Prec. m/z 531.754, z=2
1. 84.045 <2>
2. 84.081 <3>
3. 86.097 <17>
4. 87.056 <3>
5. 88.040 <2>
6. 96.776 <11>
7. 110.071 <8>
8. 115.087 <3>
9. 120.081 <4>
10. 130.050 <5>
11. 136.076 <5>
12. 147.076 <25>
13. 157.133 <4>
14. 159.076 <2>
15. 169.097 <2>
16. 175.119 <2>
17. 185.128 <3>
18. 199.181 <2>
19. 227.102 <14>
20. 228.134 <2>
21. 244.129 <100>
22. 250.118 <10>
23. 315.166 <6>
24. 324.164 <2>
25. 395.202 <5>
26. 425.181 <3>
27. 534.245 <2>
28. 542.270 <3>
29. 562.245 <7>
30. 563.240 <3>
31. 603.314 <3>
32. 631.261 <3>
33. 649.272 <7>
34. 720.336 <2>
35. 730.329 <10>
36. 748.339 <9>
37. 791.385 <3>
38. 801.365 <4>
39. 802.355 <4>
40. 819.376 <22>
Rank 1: NYFHSVAPQ
Confidence: 99%
Modified residues: none | Elemental formula: C49H67N13O14 | Matched intensity: 82% | Bonds covered: 6 of 8 | Peptide ends: one end was not made by the enzyme | Residues whose order the peaks leave open: N1-F3
Fragment ions:
- y1, 147.076
- y2, 244.129
- y3, 315.166
- b3, 425.181
- b4, 562.245
- b5, 649.272
- b6, 748.339
- b7, 819.376
- y1-17, 130.050
- y2-17, 227.102
- b5-18, 631.261
- b6-18, 730.329
- b7-18, 801.365
- b7-17, 802.355
- a1, 87.056
- a2, 250.118
- a4, 534.245
- a7, 791.385
- AP internal, 169.097
- HSV internal, 324.164
- HSVA internal, 395.202
- Q-17 immonium, 84.045
- H immonium, 110.071
- F immonium, 120.081
- Y immonium, 136.076

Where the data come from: Conditions of this sample: organism: Synechococcus; treatment: cyanophage infection. enzyme=trypsin. MS instrument: Q Exactive | fragmentation: HCD.